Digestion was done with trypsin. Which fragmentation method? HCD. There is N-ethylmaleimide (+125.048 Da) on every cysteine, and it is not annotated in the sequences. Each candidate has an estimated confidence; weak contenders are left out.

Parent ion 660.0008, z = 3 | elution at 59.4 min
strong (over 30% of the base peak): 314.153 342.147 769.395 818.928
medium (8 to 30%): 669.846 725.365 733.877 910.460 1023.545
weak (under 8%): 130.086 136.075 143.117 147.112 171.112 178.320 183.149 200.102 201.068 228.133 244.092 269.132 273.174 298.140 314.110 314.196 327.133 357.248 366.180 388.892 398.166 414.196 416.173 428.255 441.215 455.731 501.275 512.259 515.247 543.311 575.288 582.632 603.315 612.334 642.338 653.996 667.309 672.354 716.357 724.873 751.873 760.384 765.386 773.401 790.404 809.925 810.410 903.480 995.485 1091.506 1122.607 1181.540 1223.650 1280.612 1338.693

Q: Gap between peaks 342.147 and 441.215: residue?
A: Here the gap is 99.068, a match for valine (V) with its residue mass of 99.068.

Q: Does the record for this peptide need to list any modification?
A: No, none to report.

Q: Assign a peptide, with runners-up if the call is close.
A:
1. CIVAQDTVIHTEGEPIK	99%

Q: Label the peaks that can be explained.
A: 130.09 = y1-NH3, 143.12 = int(VA-CO), 147.11 = y1, 171.11 = int(VA), 200.10 = int(AQ), 201.07 = a1, 244.09 = int(QD), 314.15 = a2, 342.15 = b2, 357.25 = y3, 414.20 = int(VAQD), 441.22 = b3, 455.73 = y8++, 543.31 = y5, 612.33 = y11++, 654.00 = parent-H2O+++, 669.85 = y12++, 672.35 = y6, 724.87 = y13-H2O++, 725.37 = y13-NH3++, 733.88 = y13++, 760.38 = y14-H2O++, 769.40 = y14++, 773.40 = y7, 809.93 = y15-H2O++, 810.41 = y15-NH3++, 818.93 = y15++, 910.46 = y8, 1023.55 = y9, 1122.61 = y10, 1223.65 = y11, 1338.69 = y12

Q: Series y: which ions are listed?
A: y1, y3, y5, y6, y7, y8, y9, y10, y11, y12, y13, y14 and y15.